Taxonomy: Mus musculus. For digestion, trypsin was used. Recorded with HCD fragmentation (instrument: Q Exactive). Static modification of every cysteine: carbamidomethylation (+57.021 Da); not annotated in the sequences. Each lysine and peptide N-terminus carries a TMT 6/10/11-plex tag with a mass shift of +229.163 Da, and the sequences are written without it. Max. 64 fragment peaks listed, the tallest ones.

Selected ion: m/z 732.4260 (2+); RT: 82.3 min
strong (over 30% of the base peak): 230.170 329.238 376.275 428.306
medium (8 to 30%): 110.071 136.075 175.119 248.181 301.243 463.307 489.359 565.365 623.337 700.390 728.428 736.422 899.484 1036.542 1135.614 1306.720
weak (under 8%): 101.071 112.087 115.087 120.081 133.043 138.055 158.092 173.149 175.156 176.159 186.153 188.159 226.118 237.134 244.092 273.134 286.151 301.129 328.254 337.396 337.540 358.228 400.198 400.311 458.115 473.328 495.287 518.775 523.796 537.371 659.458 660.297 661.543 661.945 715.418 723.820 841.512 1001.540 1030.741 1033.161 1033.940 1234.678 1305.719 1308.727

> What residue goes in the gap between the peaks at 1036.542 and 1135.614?
The peaks are 99.072 apart, matching valine (V) with residue mass 99.068.

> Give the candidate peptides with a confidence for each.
{"VVHYLCSK": 0.99}

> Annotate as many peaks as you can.
y1	376.275
y2	463.307
y3	623.337
y4	736.422
y5	899.484
y6	1036.542
y6++	518.775
y7	1135.614
b1	329.238
b2	428.306
b3	565.365
b4	728.428
b5	841.512
b6	1001.540
a1	301.243
a2	400.311
a3	537.371
int(VH)	237.134
int(HY-CO)	273.134
int(HY)	301.129
int(VHY)	400.198
imm H	110.071
imm C(cam)	133.043
imm Y	136.075
whole tag	230.170

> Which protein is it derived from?
Lysosomal phospholipase A and acyltransferase (Pla2g15, Q8VEB4), residues 60 to 67.